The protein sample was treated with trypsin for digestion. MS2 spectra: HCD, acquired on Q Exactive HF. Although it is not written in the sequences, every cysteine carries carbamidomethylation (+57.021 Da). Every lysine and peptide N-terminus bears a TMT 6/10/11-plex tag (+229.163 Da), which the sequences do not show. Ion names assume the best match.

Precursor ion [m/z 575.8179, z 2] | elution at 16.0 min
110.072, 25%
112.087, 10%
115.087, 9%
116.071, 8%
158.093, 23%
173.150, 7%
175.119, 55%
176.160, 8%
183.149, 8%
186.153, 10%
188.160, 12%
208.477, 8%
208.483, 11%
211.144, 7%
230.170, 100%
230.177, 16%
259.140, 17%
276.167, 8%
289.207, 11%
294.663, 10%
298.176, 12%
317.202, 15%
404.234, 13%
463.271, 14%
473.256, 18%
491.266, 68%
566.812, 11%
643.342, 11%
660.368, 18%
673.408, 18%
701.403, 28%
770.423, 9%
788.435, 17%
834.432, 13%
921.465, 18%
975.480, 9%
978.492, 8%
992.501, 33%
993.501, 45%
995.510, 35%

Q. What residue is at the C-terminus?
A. R, arginine.

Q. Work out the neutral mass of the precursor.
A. It comes to 1149.621 Da, via (m/z − 1.00728) × 2.

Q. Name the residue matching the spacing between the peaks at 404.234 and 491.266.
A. The spacing comes out at 87.032. That corresponds to serine (S), residue mass 87.032.

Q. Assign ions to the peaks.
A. imm. R-NH3 = 112.09, y_1-NH3 = 158.09, y_1 = 175.12, int(PL-CO) = 183.15, int(PL) = 211.14, intact tag = 230.17, y_2-NH3 = 259.14, y_2 = 276.17, a_1 = 289.21, int(SPL) = 298.18, b_1 = 317.20, b_2 = 404.23, a_3 = 463.27, b_3-H2O = 473.26, b_3 = 491.27, p-H2O++ = 566.81, y_6-NH3 = 643.34, y_6 = 660.37, a_5 = 673.41, b_5 = 701.40, b_6-H2O = 770.42, b_6 = 788.44, y_8 = 834.43

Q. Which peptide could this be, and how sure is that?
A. SSSPLSSTR
Conf.: 0.99
Lower-ranked matches: none

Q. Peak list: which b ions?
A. b1, b2, b3, b5 and b6.

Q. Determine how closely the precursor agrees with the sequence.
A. The theoretical value, m/z 575.8169, yields a relative error of +1.7 ppm.